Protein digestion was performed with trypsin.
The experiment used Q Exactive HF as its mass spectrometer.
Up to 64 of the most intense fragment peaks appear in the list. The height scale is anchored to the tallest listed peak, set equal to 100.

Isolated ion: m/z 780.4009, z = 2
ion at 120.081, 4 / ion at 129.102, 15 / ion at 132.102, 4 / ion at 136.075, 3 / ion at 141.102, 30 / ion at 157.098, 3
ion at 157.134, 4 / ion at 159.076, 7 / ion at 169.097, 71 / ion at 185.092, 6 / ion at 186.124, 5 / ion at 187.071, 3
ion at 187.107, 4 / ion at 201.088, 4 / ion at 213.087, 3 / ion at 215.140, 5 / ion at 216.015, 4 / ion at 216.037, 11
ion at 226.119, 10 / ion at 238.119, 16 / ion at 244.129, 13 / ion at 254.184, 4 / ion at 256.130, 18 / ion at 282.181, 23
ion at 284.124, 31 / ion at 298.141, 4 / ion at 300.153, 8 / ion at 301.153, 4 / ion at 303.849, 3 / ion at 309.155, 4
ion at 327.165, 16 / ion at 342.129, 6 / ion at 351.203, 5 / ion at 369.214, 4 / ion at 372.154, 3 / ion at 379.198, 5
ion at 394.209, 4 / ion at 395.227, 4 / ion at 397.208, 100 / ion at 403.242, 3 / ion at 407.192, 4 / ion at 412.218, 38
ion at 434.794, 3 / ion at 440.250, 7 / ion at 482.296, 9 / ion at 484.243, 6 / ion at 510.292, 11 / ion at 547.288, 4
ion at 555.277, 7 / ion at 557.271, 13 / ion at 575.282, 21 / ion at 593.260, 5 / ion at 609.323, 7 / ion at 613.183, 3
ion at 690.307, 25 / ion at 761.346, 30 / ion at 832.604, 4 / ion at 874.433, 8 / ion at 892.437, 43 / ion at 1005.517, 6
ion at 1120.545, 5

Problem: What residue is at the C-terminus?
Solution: L/I, that is, leucine or isoleucine.

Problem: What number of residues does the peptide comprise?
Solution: 15 residues.

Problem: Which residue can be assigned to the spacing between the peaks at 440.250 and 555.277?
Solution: Subtraction gives 115.027, which matches the residue mass of aspartate (D) (115.027).

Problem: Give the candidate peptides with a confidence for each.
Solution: ASPALDIPADKYDAL (confident, 99%)

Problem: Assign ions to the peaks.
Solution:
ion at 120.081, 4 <unassigned> / ion at 129.102, 15 <unassigned> / ion at 132.102, 4 <y1> / ion at 136.075, 3 <immonium Y> / ion at 141.102, 30 <unassigned> / ion at 157.098, 3 <unassigned>
ion at 157.134, 4 <unassigned> / ion at 159.076, 7 <b2> / ion at 169.097, 71 <unassigned> / ion at 185.092, 6 <unassigned> / ion at 186.124, 5 <unassigned> / ion at 187.071, 3 <unassigned>
ion at 187.107, 4 <unassigned> / ion at 201.088, 4 <unassigned> / ion at 213.087, 3 <unassigned> / ion at 215.140, 5 <unassigned> / ion at 216.015, 4 <unassigned> / ion at 216.037, 11 <unassigned>
ion at 226.119, 10 <unassigned> / ion at 238.119, 16 <b3-H2O> / ion at 244.129, 13 <unassigned> / ion at 254.184, 4 <unassigned> / ion at 256.130, 18 <b3> / ion at 282.181, 23 <int(PAL)>
ion at 284.124, 31 <int(PAD)> / ion at 298.141, 4 <unassigned> / ion at 300.153, 8 <y3-H2O> / ion at 301.153, 4 <unassigned> / ion at 303.849, 3 <unassigned> / ion at 309.155, 4 <b4-H2O>
ion at 327.165, 16 <b4> / ion at 342.129, 6 <unassigned> / ion at 351.203, 5 <unassigned> / ion at 369.214, 4 <int(SPAL)> / ion at 372.154, 3 <unassigned> / ion at 379.198, 5 <unassigned>
ion at 394.209, 4 <unassigned> / ion at 395.227, 4 <unassigned> / ion at 397.208, 100 <int(PALD)> / ion at 403.242, 3 <unassigned> / ion at 407.192, 4 <int(DKY)> / ion at 412.218, 38 <int(PADK)>
ion at 434.794, 3 <unassigned> / ion at 440.250, 7 <b5> / ion at 482.296, 9 <unassigned> / ion at 484.243, 6 <unassigned> / ion at 510.292, 11 <int(PALDI)> / ion at 547.288, 4 <unassigned>
ion at 555.277, 7 <b6> / ion at 557.271, 13 <unassigned> / ion at 575.282, 21 <int(PADKY)> / ion at 593.260, 5 <unassigned> / ion at 609.323, 7 <y5> / ion at 613.183, 3 <unassigned>
ion at 690.307, 25 <int(PADKYD)> / ion at 761.346, 30 <unassigned> / ion at 832.604, 4 <unassigned> / ion at 874.433, 8 <y8-H2O> / ion at 892.437, 43 <y8> / ion at 1005.517, 6 <y9>
ion at 1120.545, 5 <y10>

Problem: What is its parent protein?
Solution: malate dehydrogenase (ALT_0830, A0AAN4T778, Aspergillus lentulus), residues 191 to 205 (shared; other genes: 3).